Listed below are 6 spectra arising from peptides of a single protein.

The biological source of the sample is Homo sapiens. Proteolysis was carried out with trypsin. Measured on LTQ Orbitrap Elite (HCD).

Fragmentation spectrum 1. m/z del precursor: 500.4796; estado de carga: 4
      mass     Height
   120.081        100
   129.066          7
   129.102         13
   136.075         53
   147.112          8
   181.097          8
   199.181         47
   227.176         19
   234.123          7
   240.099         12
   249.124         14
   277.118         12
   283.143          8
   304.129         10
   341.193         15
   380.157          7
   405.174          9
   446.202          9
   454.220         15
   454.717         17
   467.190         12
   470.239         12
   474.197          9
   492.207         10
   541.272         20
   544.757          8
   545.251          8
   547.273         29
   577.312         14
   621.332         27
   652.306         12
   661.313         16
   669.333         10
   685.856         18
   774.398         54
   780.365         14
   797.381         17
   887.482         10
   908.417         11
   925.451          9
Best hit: FEQSASNFYQQQAEGHK
Reliability: 0.99
Explained peaks: 120.08 is immonium F, 129.10 is y1-H2O, 136.08 is immonium Y, 147.11 is y1, 181.10 is y5+++, 249.12 is a2, 277.12 is b2, 341.19 is y3, 405.17 is b3, 454.22 is y8-H2O++, 454.72 is y8-NH3++, 470.24 is y4, 474.20 is b4-H2O, 492.21 is b4, 541.27 is y5, 544.76 is y9++, 652.31 is y6-NH3, 669.33 is y6, 780.37 is y7-NH3, 797.38 is y7, 908.42 is y8-NH3, 925.45 is y8

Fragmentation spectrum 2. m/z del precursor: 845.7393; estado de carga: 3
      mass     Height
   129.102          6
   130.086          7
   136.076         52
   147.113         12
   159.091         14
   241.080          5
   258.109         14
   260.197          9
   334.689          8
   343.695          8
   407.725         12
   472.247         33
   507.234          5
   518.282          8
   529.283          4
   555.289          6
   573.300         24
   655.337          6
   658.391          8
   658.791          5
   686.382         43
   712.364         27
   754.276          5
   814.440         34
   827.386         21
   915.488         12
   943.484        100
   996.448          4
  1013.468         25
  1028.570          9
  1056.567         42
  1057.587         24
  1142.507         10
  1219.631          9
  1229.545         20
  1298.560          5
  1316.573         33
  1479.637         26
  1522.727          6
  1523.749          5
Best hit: RVSETLQEIYSSEWDGHEELK
Reliability: 0.99
Explained peaks: 129.10 is y1-H2O, 130.09 is y1-NH3, 136.08 is immonium Y, 147.11 is y1, 159.09 is immonium W, 258.11 is int(QE), 260.20 is y2, 334.69 is b6-H2O++, 343.70 is b6++, 407.73 is b7++, 472.25 is b4, 507.23 is y8++, 518.28 is y4, 555.29 is b5-H2O, 573.30 is b5, 655.34 is y5, 658.39 is a6, 658.79 is y11++, 686.38 is b6, 712.36 is y6, 814.44 is b7, 827.39 is y7, 915.49 is a8, 943.48 is b8, 996.45 is y8-NH3, 1013.47 is y8, 1028.57 is a9, 1056.57 is b9, 1142.51 is y9, 1219.63 is b10, 1229.55 is y10, 1298.56 is y11-H2O, 1316.57 is y11, 1479.64 is y12, 1522.73 is b13

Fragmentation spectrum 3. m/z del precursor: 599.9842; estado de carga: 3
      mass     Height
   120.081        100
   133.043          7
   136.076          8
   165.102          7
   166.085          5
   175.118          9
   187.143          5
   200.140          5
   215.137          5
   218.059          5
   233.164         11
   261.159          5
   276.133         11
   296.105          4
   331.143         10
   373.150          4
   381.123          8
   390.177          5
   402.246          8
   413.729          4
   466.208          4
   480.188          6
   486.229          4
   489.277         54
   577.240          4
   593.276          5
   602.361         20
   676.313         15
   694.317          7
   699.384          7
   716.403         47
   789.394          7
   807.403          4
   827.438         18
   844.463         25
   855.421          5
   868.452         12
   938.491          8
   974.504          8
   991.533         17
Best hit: IGC(+57.02)YVTIFQNISNLR
Reliability: 0.99
Explained peaks: 120.08 is immonium F, 133.04 is immonium C(cam), 136.08 is immonium Y, 175.12 is y1, 187.14 is int(TI-CO), 215.14 is int(TI), 218.06 is int(GC(+57.02)), 233.16 is int(IF-CO), 261.16 is int(IF), 276.13 is int(FQ), 331.14 is b3, 381.12 is int(GC(+57.02)Y), 390.18 is int(FQN), 402.25 is y3, 413.73 is y7-H2O++, 480.19 is int(GC(+57.02)YV), 489.28 is y4, 593.28 is b5, 602.36 is y5, 676.31 is b6-H2O, 694.32 is b6, 716.40 is y6, 789.39 is b7-H2O, 807.40 is b7, 827.44 is y7-NH3, 844.46 is y7, 974.50 is y8-NH3, 991.53 is y8

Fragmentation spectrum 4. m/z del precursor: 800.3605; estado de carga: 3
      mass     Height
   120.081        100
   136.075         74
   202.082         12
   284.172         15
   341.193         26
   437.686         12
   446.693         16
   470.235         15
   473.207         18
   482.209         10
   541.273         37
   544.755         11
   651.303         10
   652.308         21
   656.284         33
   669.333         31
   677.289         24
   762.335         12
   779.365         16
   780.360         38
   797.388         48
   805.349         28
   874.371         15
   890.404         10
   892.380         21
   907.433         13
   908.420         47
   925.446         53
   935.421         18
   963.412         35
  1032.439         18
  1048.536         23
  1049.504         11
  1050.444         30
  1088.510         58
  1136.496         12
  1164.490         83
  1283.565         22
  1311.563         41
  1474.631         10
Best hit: DERFEQSASNFYQQQAEGHK
Reliability: 0.99
Explained peaks: 120.08 is immonium F, 136.08 is immonium Y, 202.08 is int(SN), 284.17 is y2, 341.19 is y3, 437.69 is b7-H2O++, 446.69 is b7++, 470.24 is y4, 473.21 is b8-H2O++, 482.21 is b8++, 541.27 is y5, 544.76 is y9++, 652.31 is y6-NH3, 656.28 is b11++, 669.33 is y6, 677.29 is b5, 780.36 is y7-NH3, 797.39 is y7, 805.35 is b6, 874.37 is b7-H2O, 892.38 is b7, 907.43 is y8-H2O, 908.42 is y8-NH3, 925.45 is y8, 935.42 is a8, 963.41 is b8, 1032.44 is b9-H2O, 1050.44 is b9, 1088.51 is y9, 1136.50 is a10, 1164.49 is b10, 1283.57 is a11, 1311.56 is b11, 1474.63 is b12

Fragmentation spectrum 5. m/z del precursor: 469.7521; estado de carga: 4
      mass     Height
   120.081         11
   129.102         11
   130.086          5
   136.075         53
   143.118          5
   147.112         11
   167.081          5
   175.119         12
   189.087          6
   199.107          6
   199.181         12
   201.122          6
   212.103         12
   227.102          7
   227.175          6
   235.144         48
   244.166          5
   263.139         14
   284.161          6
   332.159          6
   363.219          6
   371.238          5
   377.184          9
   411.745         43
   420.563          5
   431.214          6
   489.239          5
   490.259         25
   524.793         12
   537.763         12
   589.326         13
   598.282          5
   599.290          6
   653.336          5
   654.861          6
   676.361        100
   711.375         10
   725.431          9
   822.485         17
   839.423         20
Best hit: TSLEVSPNPEPPEKPVR
Reliability: 0.99
Explained peaks: 175.12 is y1, 189.09 is b2, 284.16 is b3-H2O, 363.22 is y6++, 371.24 is y3, 411.75 is y7++, 420.56 is y11+++, 431.21 is b4, 524.79 is y9++, 725.43 is y6, 822.49 is y7

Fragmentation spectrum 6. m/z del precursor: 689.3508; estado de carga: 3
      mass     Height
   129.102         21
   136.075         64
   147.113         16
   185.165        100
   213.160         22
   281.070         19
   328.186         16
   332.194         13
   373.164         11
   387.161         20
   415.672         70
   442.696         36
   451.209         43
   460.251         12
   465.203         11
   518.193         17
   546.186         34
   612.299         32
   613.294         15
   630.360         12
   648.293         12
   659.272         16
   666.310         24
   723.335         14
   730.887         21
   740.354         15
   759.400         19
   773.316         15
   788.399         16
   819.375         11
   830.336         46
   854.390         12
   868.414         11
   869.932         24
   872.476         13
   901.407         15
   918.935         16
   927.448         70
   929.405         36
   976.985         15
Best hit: LVDYDSARHHLEAVQNAK
Reliability: 0.99
Explained peaks: 129.10 is y1-H2O, 136.08 is immonium Y, 147.11 is y1, 185.17 is a2, 213.16 is b2, 328.19 is b3, 332.19 is y3, 460.25 is y4, 630.36 is y6, 730.89 is y13++, 759.40 is y7, 788.40 is y14++, 869.93 is y15++, 872.48 is y8, 918.94 is y16-NH3++, 927.45 is y16++, 976.99 is y17++

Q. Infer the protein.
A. Bridging integrator 2 (BIN2, Q9UBW5).

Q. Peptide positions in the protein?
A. DERFEQSASNFYQQQAEGHK (40-59), FEQSASNFYQQQAEGHK (43-59), RVSETLQEIYSSEWDGHEELK (80-100), LVDYDSARHHLEAVQNAK (146-163), IGCYVTIFQNISNLR (203-217), TSLEVSPNPEPPEKPVR (461-477).

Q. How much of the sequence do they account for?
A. 91 of 565 residues (16%).